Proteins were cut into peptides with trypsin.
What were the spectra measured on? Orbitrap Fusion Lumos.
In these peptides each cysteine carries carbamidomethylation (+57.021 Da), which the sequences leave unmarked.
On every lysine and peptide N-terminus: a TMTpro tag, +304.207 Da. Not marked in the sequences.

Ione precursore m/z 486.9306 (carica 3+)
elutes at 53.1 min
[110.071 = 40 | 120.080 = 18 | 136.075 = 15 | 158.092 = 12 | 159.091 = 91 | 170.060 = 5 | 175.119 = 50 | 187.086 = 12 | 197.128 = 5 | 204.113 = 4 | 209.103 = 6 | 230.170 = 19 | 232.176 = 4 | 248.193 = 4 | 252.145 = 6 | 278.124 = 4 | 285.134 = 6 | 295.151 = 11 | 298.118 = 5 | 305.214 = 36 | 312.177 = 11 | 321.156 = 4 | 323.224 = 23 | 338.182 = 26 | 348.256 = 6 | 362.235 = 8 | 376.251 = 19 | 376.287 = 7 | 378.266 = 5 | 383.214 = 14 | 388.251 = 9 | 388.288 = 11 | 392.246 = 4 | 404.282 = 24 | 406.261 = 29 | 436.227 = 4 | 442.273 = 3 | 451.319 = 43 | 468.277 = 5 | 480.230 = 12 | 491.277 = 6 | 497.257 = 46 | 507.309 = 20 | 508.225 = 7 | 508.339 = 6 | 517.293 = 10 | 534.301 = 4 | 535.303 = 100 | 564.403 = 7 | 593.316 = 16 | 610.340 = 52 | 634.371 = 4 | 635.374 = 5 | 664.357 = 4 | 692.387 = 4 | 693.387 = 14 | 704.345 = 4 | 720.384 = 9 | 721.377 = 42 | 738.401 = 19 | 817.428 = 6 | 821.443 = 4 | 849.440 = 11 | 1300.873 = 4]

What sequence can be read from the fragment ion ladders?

Charge 3+ and m/z 486.9306 put the neutral mass of the precursor at 1457.770 Da.

Stepping through the y ions from the C-terminus, beginning from water plus a proton (19.018):
y1 175.119: +156.101 = R
y2 312.177: +137.058 = H
y3 383.214: +71.037 = A
y4 497.257: +114.043 = N
y5 610.340: +113.083 = L/I
y6 738.401: +128.061 = Q
Final y -> MH+: 720.38 = residues left unassigned

We read the b series from the N-terminus, starting from a proton (1.007):
b1 406.261: +405.254 = T with the terminal +304.21
b2 535.303: +129.042 = E
b3 721.377: +186.074 = W
b4 849.440: +128.063 = Q

The peptide that matches is TEWQLNAHR, with a calculated mass of 1457.770 Da. These steps cannot tell L from I.

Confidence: 99%
Fragment ions: 175.119 = y1, 312.177 = y2, 383.214 = y3, 497.257 = y4, 610.340 = y5, 738.401 = y6, 406.261 = b1, 535.303 = b2, 721.377 = b3, 849.440 = b4, 158.092 = y1-NH3, 295.151 = y2-NH3, 480.230 = y4-NH3, 593.316 = y5-NH3, 517.293 = b2-H2O, 378.266 = a1, 507.309 = a2, 693.387 = a3, 821.443 = a4, 209.103 = internal-AH, 436.227 = internal-LNAH, 110.071 = imm. H, 159.091 = imm. W, 305.214 = cleaved tag